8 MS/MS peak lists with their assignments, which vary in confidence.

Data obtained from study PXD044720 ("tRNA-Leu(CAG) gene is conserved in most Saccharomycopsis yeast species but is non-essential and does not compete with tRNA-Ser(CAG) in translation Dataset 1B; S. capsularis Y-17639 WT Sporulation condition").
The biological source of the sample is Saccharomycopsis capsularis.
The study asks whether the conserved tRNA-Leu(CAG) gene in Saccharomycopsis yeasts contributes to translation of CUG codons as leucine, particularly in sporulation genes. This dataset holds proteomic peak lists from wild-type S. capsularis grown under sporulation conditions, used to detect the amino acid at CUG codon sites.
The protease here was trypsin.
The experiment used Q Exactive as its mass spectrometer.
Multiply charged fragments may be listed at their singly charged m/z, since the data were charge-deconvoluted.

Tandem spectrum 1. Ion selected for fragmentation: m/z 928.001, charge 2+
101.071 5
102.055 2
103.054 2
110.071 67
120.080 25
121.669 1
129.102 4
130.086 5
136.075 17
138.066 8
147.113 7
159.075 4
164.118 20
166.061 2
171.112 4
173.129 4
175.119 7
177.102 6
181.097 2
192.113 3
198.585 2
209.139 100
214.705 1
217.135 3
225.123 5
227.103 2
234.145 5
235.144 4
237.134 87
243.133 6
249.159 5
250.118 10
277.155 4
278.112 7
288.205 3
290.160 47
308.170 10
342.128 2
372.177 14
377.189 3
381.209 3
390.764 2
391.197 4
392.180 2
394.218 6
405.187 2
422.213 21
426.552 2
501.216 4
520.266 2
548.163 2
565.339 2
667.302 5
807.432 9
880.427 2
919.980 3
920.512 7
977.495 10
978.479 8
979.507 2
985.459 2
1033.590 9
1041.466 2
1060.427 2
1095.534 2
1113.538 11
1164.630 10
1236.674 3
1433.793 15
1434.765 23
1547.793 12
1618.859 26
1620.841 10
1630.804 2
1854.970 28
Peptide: no reliable match
Neutral mass: 1853.987 Da

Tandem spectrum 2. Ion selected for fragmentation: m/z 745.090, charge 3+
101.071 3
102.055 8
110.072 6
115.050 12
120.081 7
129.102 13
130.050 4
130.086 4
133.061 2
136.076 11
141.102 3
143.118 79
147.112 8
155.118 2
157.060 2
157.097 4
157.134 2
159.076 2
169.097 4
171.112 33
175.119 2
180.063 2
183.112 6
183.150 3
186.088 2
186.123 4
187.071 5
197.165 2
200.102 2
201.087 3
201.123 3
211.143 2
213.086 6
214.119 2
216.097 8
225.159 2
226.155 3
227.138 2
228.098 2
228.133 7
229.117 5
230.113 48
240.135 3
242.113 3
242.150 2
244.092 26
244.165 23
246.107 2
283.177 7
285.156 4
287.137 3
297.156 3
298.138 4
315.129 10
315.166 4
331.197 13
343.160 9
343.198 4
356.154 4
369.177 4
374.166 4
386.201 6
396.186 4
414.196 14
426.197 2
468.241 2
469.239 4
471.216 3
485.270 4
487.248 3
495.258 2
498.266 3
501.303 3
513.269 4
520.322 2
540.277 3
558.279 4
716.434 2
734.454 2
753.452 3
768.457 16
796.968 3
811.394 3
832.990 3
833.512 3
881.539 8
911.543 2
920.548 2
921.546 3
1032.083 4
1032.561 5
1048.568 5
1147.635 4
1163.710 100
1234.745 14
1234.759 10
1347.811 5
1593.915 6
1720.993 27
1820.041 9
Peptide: AVGGEVGASSALAPK[+57.0215]IGPLGLSPK
Assignment confidence: 70%
Neutral mass: 2232.248 Da
Peak annotations:
mz,ion
147.112,y1 +K
244.165,y2 +P
331.197,y3 +S
501.303,y5 +GL
768.457,y8 +GPL
881.539,y9 +I
1163.710,y11 +PK[+57.0215]
1234.759,y12 +A
753.452,y15^2 +SAL
796.968,y16^2 +S
1720.993,y18 +GA
1820.041,y19 +V
1032.083,y22^2 +GGE
171.112,b2 +AV
228.133,b3 +G
285.156,b4 +G
414.196,b5 +E
513.269,b6 +V
129.102,y1-H2O
130.086,y1-NH3
226.155,y2-H2O
227.138,y2-NH3
157.097,y3-H2O^2
242.150,y5-H2O^2
396.186,b5-H2O
495.258,b6-H2O
143.118,a2
386.201,a5
485.270,a6
115.050,internal-GG
141.102,internal-AP-CO
159.076,internal-AS
169.097,internal-AP
183.112,internal-LS-H2O
183.150,internal-PL-CO
187.071,internal-GE
201.123,internal-LS
211.143,internal-PL
214.119,internal-VGG
216.097,internal-GAS
228.098,internal-ASS-H2O
229.117,internal-EV
244.092,internal-GGE
246.107,internal-ASS
283.177,internal-PK[+57.0215]
315.166,internal-VGAS
343.160,internal-VGGE
343.198,internal-SALA
102.055,immonium E

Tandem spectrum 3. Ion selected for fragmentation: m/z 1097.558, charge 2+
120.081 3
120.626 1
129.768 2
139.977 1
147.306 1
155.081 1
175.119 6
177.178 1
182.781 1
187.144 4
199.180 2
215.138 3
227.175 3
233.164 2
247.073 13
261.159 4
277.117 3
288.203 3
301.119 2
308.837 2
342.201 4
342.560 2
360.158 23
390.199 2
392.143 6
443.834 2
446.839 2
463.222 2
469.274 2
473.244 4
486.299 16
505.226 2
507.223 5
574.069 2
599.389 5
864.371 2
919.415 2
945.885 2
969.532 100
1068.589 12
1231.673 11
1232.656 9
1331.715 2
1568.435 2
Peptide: MDILFEDVYVPGSE[+14.0157]VPTLR
Assignment confidence: 50%
Neutral mass: 2193.101 Da
Peak annotations:
mz,ion
175.119,y1 +R
288.203,y2 +L
486.299,y4 +PT
969.532,y9
1068.589,y10 +V
1231.673,y11 +Y
247.073,b2 +MD
360.158,b3 +I
473.244,b4 +L
864.371,b7 +FED
469.274,y4-NH3
155.081,internal-PG
187.144,internal-TL-CO
199.180,internal-IL-CO
215.138,internal-TL
227.175,internal-IL
233.164,internal-LF-CO
261.159,internal-LF
277.117,internal-FE
342.201,internal-DIL
390.199,internal-LFE
392.143,internal-FED
505.226,internal-LFED
120.081,immonium F

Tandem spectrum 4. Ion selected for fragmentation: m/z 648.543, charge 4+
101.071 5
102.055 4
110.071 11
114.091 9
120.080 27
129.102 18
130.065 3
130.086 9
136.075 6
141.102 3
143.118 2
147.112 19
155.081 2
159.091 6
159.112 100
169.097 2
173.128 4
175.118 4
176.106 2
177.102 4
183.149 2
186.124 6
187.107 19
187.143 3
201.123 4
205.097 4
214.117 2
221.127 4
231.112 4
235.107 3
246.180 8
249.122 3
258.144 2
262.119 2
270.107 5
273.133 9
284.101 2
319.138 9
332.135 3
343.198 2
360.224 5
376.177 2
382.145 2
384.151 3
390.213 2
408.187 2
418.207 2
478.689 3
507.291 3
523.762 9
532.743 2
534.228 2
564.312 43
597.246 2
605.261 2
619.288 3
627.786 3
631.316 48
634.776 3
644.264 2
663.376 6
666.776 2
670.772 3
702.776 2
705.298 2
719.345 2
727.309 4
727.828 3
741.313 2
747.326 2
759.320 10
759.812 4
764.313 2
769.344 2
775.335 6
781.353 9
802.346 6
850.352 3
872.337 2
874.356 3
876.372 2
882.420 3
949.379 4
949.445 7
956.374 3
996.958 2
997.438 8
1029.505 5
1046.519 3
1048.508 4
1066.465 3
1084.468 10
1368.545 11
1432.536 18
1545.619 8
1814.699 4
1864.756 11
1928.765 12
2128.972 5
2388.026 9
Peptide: unassigned
Neutral mass: 2590.143 Da

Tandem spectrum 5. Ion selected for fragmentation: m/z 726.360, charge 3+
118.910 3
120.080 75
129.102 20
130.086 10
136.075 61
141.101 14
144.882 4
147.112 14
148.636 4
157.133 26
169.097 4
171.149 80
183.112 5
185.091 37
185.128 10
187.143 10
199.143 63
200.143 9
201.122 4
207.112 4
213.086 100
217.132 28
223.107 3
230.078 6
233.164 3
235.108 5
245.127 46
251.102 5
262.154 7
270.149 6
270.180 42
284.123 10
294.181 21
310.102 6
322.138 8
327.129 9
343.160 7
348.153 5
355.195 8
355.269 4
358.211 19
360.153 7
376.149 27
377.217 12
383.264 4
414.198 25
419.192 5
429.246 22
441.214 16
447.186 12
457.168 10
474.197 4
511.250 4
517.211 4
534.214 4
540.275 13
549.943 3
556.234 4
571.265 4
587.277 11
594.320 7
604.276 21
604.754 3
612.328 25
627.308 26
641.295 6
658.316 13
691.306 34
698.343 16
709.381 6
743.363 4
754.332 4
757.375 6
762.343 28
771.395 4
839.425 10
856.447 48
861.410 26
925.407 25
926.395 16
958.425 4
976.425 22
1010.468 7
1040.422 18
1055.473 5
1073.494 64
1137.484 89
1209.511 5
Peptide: VVAINDPFIAPEYASYMFK via the M+2 peak
Assignment confidence: 50%
Neutral mass: 2176.058 Da (M+2 peak)
Peak annotations:
mz,ion
147.112,y1 +K
294.181,y2 +F
199.143,b2 +VV
270.180,b3 +A
383.264,b4 +I
612.328,b6 +ND
709.381,b7 +P
856.447,b8 +F
129.102,y1-H2O
130.086,y1-NH3
594.320,b6-H2O
839.425,b8-NH3
171.149,a2
355.269,a4
322.138,internal-YAS
327.129,internal-NDP
343.160,internal-IND
358.211,internal-PFI
360.153,internal-DPF
414.198,internal-AIND
429.246,internal-PFIA
474.197,internal-NDPF
120.080,immonium F
136.075,immonium Y

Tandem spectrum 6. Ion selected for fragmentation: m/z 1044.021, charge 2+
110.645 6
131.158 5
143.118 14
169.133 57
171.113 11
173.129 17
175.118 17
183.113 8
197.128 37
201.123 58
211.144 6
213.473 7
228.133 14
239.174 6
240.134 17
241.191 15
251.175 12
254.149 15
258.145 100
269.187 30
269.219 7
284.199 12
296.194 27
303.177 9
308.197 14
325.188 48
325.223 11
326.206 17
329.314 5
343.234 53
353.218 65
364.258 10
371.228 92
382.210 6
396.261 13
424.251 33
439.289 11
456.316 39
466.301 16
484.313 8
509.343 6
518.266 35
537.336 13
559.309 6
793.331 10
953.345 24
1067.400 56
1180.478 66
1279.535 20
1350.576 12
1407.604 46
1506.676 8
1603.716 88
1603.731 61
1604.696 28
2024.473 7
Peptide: unidentified
Neutral mass: 2086.027 Da

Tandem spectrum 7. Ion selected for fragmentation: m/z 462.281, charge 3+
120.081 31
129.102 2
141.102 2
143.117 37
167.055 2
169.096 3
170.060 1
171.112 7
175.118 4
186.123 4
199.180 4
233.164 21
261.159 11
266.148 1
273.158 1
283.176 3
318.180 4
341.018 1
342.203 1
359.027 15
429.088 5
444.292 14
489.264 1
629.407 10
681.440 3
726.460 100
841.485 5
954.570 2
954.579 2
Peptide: GIFIIDPK[+57.0215]GVLR
Assignment confidence: 75%
Neutral mass: 1383.821 Da
Peak annotations:
mz,ion
175.118,y1 +R
444.292,y4 +GVL
629.407,y5 +K[+57.0215]
726.460,y6 +P
841.485,y7 +D
954.570,y8 +I
171.112,b2 +GI
318.180,b3 +F
143.117,a2
233.164,internal-IF-CO
261.159,internal-IF
283.176,internal-PK[+57.0215]
342.203,internal-IID
120.081,immonium F

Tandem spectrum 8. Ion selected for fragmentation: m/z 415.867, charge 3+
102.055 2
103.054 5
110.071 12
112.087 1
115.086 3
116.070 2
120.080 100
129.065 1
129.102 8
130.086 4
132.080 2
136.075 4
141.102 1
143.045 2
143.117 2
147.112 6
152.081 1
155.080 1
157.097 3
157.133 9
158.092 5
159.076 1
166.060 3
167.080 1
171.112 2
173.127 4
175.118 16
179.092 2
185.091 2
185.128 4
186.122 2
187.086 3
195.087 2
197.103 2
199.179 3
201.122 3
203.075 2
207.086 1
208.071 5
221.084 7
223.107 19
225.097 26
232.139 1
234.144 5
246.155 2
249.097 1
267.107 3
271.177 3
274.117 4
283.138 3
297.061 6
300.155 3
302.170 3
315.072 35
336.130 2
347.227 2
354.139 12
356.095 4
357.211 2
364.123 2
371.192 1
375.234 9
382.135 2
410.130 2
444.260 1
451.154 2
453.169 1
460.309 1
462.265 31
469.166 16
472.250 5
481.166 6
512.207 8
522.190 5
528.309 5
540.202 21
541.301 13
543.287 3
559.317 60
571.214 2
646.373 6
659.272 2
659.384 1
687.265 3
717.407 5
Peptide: unknown
Neutral mass: 1244.579 Da